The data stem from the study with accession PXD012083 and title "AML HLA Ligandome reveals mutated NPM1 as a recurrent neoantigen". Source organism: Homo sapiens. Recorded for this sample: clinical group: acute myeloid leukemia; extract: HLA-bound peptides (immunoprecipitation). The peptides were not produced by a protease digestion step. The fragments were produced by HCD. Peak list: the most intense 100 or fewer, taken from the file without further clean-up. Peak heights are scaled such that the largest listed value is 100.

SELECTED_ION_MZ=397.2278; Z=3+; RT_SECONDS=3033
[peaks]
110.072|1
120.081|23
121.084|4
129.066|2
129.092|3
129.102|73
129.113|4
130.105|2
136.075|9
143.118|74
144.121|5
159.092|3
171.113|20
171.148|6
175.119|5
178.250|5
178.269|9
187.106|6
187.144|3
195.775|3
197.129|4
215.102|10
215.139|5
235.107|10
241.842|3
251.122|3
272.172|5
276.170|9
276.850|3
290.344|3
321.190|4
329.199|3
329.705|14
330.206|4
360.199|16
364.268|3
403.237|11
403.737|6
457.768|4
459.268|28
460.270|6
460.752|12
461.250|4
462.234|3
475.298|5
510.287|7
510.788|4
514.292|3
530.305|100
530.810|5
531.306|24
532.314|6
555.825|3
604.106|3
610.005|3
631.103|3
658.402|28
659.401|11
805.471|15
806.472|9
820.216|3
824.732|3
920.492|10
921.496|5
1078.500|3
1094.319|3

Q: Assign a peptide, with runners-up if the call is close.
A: AVVDFKAVQGR (very strong, 99%)

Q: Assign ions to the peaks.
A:
mz,ion
120.081,F immonium
121.084,F immonium iso1
129.113,R immonium
143.118,a2
144.121,a2 iso1
171.113,b2
175.119,y1
187.106,int VD-CO
215.102,int VD
276.170,int FK
321.190,y6-NH3^2+
329.705,y6^2+
330.206,y6^2+ iso1
360.199,y3
403.237,y7^2+
403.737,y7^2+ iso1
459.268,y4
460.270,y4 iso1
460.752,y8^2+
461.250,y8^2+ iso1
462.234,int DFKA
510.287,y9^2+
510.788,y9^2+ iso1
530.305,y5
531.306,y5 iso1
532.314,y5 iso2
658.402,y6
659.401,y6 iso1
805.471,y7
806.472,y7 iso1
920.492,y8
921.496,y8 iso1

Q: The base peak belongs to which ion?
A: The m/z 530.305 peak is y5, meaning the last 5 residues (AVQGR), charge 1+.